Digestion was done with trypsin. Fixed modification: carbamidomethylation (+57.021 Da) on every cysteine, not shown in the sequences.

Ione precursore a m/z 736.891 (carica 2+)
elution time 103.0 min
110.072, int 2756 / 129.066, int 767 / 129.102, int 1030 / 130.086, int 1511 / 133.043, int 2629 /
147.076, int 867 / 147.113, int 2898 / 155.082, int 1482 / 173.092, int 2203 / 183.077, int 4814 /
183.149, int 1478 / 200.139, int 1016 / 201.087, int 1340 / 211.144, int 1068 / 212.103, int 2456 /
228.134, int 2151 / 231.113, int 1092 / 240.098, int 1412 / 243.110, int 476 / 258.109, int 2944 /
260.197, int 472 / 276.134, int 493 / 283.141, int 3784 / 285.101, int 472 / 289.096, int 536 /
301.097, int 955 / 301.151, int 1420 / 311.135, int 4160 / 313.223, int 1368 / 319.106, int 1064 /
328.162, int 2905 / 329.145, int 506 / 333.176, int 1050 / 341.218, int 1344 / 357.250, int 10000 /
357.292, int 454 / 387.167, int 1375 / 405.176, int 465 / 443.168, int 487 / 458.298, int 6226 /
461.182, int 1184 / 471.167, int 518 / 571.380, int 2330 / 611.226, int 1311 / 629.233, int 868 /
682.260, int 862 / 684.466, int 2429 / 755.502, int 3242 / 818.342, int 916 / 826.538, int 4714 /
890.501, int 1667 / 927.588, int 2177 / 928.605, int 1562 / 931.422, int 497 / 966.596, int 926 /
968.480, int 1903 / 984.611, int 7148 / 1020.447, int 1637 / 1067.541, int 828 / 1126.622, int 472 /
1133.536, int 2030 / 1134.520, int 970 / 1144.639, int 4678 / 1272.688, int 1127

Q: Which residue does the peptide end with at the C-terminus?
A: Residue: lysine (K).

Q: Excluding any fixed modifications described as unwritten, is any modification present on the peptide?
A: Nope.

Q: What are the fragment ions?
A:
- 147.113: y_1 +K
- 260.197: y_2 +I
- 357.250: y_3 +P
- 458.298: y_4 +T
- 571.380: y_5 +I
- 684.466: y_6 +I
- 755.502: y_7 +A
- 826.538: y_8 +A
- 927.588: y_9 +T
- 984.611: y_10 +G
- 1144.639: y_11 +C
- 1272.688: y_13 +GA
- 201.087: b_2 +EA
- 258.109: b_3 +G
- 329.145: b_4 +A
- 129.102: y_1-H2O
- 130.086: y_1-NH3
- 966.596: y_10-H2O
- 1126.622: y_11-H2O
- 183.077: b_2-H2O
- 240.098: b_3-H2O
- 311.135: b_4-H2O
- 471.167: b_5-H2O
- 629.233: b_7-H2O
- 173.092: a_2
- 301.151: a_4
- 129.066: int AG
- 183.149: int PI-CO
- 211.144: int PI
- 289.096: int GAC
- 301.097: int CGT-H2O
- 319.106: int CGT
- 133.043: imm. C(cam)

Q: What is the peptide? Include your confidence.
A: {"EAGACGTAAIITPIK": 0.99}

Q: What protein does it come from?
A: Branched-chain-amino-acid aminotransferase (ilvE, O26004, Helicobacter pylori), residues 282 to 296.

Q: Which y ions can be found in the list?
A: y1, y2, y3, y4, y5, y6, y7, y8, y9, y10, y11 and y13.

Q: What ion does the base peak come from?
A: Ion: y_3. m/z: 357.250. Corresponds to the last 3 residues (PIK), charge 1+.

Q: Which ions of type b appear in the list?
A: b2, b3 and b4.